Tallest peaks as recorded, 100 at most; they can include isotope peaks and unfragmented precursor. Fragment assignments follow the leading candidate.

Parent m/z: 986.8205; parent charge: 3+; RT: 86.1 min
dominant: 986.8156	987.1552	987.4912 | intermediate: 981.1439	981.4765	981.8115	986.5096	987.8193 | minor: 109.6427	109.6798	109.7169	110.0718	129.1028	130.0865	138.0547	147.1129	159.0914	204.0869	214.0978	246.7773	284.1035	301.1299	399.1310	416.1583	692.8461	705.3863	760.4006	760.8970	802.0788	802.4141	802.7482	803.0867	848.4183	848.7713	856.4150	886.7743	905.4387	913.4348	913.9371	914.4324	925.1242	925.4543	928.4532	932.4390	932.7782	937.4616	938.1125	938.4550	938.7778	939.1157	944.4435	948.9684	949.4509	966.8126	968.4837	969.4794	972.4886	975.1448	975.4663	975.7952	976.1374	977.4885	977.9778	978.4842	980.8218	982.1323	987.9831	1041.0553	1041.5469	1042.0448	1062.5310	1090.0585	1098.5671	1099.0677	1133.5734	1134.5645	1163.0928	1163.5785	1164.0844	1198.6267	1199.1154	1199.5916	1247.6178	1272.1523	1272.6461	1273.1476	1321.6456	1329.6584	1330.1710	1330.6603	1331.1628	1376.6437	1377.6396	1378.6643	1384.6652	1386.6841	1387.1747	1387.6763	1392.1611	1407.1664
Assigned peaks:
mz,ion
110.0718,imm H
129.1028,y1-H2O
130.0865,y1-NH3
147.1129,y1
159.0914,imm W
284.1035,b2-NH3
301.1299,b2
399.1310,b3-NH3
416.1583,b3
692.8461,y12(2+)
705.3863,y6
856.4150,b14(2+)
886.7743,y23(3+)
913.4348,b15(2+)
913.9371,b15(2+)+i
914.4324,b15(2+)+2i
932.4390,y8-NH3
948.9684,b16(2+)
949.4509,y8
980.8218,parent-H2O(3+)
981.1439,parent-NH3(3+)
981.4765,parent-NH3(3+)+i
981.8115,parent-NH3(3+)+2i
986.8156,parent(3+)
987.1552,parent(3+)+i
987.4912,parent(3+)+2i
987.8193,parent(3+)+3i
1041.0553,y18(2+)
1062.5310,y9
1090.0585,y19-NH3(2+)
1098.5671,y19(2+)
1099.0677,y19(2+)+i
1133.5734,y10
1163.0928,y20(2+)
1198.6267,y21(2+)
1247.6178,y11
1272.1523,y22(2+)
1272.6461,y22(2+)+i
1273.1476,y22(2+)+2i
1329.6584,y23(2+)
1330.1710,y23(2+)+i
1384.6652,y12
1386.6841,y24(2+)
1387.1747,y24(2+)+i
1387.6763,y24(2+)+2i
Suggested sequence: WNDFAEDSLRVIQHNALEDRSISDK [99%]
Mods: none
Mass error: +4.4 ppm
Bonds covered: 14 of 24
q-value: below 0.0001
Neutral mass: 2957.440 Da
Stretches of unproven order: S8-Q13, E18-D19, R20-D24

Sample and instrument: Material from Mus musculus was analysed. The sample: strain: C57BL/10J; extract: SDS lysate, MED FASP LysC and trypsin digest. Protein digestion was performed with trypsin. Setup: Q Exactive HF, HCD.